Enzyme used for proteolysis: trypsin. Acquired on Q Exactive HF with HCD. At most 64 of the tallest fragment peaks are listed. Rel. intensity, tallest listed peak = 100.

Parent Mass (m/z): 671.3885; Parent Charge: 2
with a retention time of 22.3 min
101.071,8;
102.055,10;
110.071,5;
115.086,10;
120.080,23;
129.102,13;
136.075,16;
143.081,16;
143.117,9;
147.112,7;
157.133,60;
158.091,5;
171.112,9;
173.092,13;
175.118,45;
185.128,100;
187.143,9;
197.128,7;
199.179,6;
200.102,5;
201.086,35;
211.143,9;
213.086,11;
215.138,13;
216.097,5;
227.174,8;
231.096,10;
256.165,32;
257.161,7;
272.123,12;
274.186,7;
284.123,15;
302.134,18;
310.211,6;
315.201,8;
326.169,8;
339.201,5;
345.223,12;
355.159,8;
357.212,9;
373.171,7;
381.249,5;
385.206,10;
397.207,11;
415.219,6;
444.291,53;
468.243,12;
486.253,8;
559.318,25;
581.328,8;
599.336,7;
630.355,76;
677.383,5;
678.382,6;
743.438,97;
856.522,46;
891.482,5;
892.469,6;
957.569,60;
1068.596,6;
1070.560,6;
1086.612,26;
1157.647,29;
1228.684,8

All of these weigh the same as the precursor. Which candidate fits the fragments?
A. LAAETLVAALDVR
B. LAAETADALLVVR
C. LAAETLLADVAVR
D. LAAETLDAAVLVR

C fits best. Series b and y, matched ions: 14 for A, 12 for B, 18 for C and 14 for D.

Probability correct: 99%
Ion assignments:
| m/z | ion |
|---|---|
| 102.055 | imm E |
| 115.086 | internal AA-CO |
| 143.081 | internal AA |
| 143.117 | internal VA-CO |
| 157.133 | a2 |
| 158.091 | y1-NH3 |
| 171.112 | internal VA |
| 173.092 | internal AE-CO |
| 175.118 | y1 |
| 185.128 | b2 |
| 187.143 | internal TL-CO |
| 197.128 | internal TL-H2O |
| 199.179 | internal LL-CO |
| 201.086 | internal AE |
| 213.086 | internal ET-H2O |
| 215.138 | internal TL |
| 227.174 | internal LL |
| 231.096 | internal ET |
| 256.165 | b3 |
| 257.161 | y2-NH3 |
| 272.123 | internal AAE |
| 274.186 | y2 |
| 284.123 | internal AET-H2O |
| 302.134 | internal AET |
| 345.223 | y3 |
| 357.212 | a4 |
| 373.171 | internal AAET |
| 385.206 | b4 |
| 415.219 | internal AETL |
| 444.291 | y4 |
| 468.243 | b5-H2O |
| 486.253 | b5 |
| 559.318 | y5 |
| 581.328 | b6-H2O |
| 599.336 | b6 |
| 630.355 | y6 |
| 743.438 | y7 |
| 856.522 | y8 |
| 957.569 | y9 |
| 1068.596 | b11 |
| 1086.612 | y10 |
| 1157.647 | y11 |
| 1228.684 | y12 |